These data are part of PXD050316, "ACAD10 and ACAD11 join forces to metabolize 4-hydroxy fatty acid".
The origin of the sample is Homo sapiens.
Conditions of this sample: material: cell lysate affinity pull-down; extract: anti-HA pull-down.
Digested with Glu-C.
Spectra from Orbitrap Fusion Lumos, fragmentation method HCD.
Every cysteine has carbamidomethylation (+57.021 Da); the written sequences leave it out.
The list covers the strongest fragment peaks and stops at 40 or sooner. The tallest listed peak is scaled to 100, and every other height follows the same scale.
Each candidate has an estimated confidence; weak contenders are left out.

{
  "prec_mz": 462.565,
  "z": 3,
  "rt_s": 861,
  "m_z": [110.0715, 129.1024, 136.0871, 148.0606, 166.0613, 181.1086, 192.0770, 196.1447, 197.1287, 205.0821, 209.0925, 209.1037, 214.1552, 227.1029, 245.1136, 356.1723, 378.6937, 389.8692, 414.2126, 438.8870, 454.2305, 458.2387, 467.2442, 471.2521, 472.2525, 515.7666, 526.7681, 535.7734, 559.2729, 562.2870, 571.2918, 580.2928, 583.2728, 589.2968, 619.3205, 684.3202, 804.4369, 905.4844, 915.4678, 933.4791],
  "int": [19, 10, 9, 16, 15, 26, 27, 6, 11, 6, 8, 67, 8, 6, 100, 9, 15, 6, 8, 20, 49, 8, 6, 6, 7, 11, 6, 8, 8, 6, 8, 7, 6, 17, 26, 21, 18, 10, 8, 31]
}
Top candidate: AHFVRTN(deam)GKEPE - 0.85
Mods: deamidation on N7 | Formula: C60H92N18O20 | Theoretical neutral mass: 1384.6735 Da | Share of listed intensity explained: 51% | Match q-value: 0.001 | Protein: Large ribosomal subunit protein eL21 (RPL21, P46778) | Protein positions: 138-149 | Taxon: Homo sapiens | Order not shown by the fragments: V4-N7, G8-E10
Explained peaks: 245.1136 [y2] | 209.1037 [b2] | 181.1086 [a2] | 438.8870 [y11+++] | 110.0715 [imm(H)] | 589.2968 [y10++] | 148.0606 [y1] | 515.7666 [y9++] | 356.1723 [b3] | 559.2729 [y5] | 571.2918 [b10++] | 414.2126 [b7++] | 580.2928 [y10-H2O++] | 472.2525 [internal VRTN(deam)] | 562.2870 [b10-H2O++] | 227.1029 [y2-H2O]